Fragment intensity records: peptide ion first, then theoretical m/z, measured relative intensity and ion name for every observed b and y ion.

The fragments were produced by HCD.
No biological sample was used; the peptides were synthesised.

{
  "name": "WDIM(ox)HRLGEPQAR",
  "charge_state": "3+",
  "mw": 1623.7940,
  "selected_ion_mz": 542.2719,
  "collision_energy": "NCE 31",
  "mz": [175.119,236.137,302.114,374.215,415.198,428.200,463.762,471.267,532.291,577.774,605.809,626.301,657.331,662.351,690.330,719.865,725.848,770.416,968.477],
  "intensity": [27,9,21,3,4,5,10,33,36,7,31,3,9,62,3,100,3,8,3],
  "annotation": ["y1","y4^2","b2","y3","b3","b6^2","y8^2","y4","y9^2","b9^2","y10^2","b10^2","y6","y11^2","b11^2","y12^2","b12^2","y7","b7"]
}

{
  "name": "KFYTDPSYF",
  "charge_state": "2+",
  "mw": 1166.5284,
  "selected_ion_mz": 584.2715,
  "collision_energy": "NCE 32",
  "mz": [166.086,276.171,329.150,376.684,439.234,513.234,540.282,655.309,752.361,839.393,1002.457],
  "intensity": [100,2,16,1,5,4,3,31,1,32,13],
  "annotation": ["y1","b2","y2","b6^2","b3","y4","b4","b5","b6","b7","b8"]
}

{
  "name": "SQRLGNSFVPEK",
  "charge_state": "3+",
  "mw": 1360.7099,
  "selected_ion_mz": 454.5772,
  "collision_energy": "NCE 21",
  "mz": [147.113,186.603,187.108,216.098,236.642,243.145,271.656,276.155,310.176,328.677,353.692,372.193,372.199,373.208,410.714,439.224,445.728,472.277,485.283,495.262,495.766,542.305,573.817,608.309,619.345,637.846,656.347,706.377,743.379,820.420,877.441,890.448,989.516,990.525],
  "intensity": [6,1,3,8,4,2,3,2,4,11,9,21,21,100,3,1,13,62,4,8,5,11,41,1,33,9,17,21,16,4,2,16,3,2],
  "annotation": ["y1","b3^2","y3^2","b2","y4^2","b4^2","b5^2","y2","y5^2","b6^2","y6^2","b7^2","b3","y3","y7^2","y8^2","b8^2","y4","b4","b9^2","y9^2","b5","y10^2","b11^2","y5","y11^2","b6","y6","b7","y7","y8","b8","b9","y9"]
}

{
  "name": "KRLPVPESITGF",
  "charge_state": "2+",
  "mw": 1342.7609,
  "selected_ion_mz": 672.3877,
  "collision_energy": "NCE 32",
  "mz": [166.086,223.108,285.203,324.155,346.234,398.287,410.756,437.239,454.272,495.340,510.814,561.338,589.848,594.409,691.461,750.367,820.504,907.536,946.488,1020.620,1059.572,1121.668,1178.689,1215.673],
  "intensity": [48,38,6,36,2,8,8,3,46,3,29,23,17,100,4,24,25,28,1,41,1,6,5,2],
  "annotation": ["y1","y2","b2","y3","b6^2","b3","b7^2","y4","b8^2","b4","b9^2","b10^2","b11^2","b5","b6","y7","b7","b8","y9","b9","y10","b10","b11","y11"]
}

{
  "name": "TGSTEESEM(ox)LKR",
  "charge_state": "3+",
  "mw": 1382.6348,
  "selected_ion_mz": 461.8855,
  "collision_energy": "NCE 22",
  "mz": [159.076,175.119,246.108,390.208,454.729,519.250,569.774,613.290,641.801],
  "intensity": [32,5,9,5,10,27,36,100,44],
  "annotation": ["b2","y1","b3","y6^2","y7^2","y8^2","y9^2","y10^2","y11^2"]
}

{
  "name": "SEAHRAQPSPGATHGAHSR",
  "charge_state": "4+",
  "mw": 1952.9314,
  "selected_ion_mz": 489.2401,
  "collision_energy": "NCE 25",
  "mz": [217.082,288.119,291.143,332.667,390.691,392.195,439.217,482.733,495.571,495.747,510.594,527.268,539.263,556.280,559.771,579.960,587.789,595.289,622.974,645.813,780.375],
  "intensity": [20,4,5,15,37,10,5,19,4,50,8,20,6,22,5,100,35,7,7,10,6],
  "annotation": ["b2","b3","b5^2","y6^2","b7^2","y12^3","b8^2","b9^2","b15^3","y10^2","y15^3","y5","y11^2","y16^3","b11^2","y17^3","y12^2","b12^2","y18^3","b13^2","b7"]
}

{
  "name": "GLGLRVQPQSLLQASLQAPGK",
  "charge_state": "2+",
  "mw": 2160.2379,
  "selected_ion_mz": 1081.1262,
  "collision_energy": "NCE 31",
  "mz": [147.113,204.134,228.134,301.187,372.224,497.319,500.283,518.799,575.341,596.388,613.367,631.883,695.912,700.399,724.446,731.430,771.436,774.946,821.499,831.489,895.518,899.495,931.036,949.558,996.073,1012.579,1036.590,1125.663,1149.674,1212.695,1262.758,1390.817,1437.806,1461.854,1548.886,1565.865,1661.970,1790.028,1861.065],
  "intensity": [8,16,1,100,32,3,8,4,7,3,5,7,6,8,22,10,5,4,1,2,3,3,5,7,2,3,4,1,11,1,13,8,5,7,5,1,9,12,23],
  "annotation": ["y1","y2","b3","y3","y4","b5","y5","b10^2","b11^2","b6","y6","b12^2","b13^2","y7","b7","b14^2","y8","b15^2","b8","b16^2","b17^2","y9","b18^2","b9","y19^2","y10","b10","y11","b11","y12","b12","b13","y14","b14","b15","y15","b16","b17","b18"]
}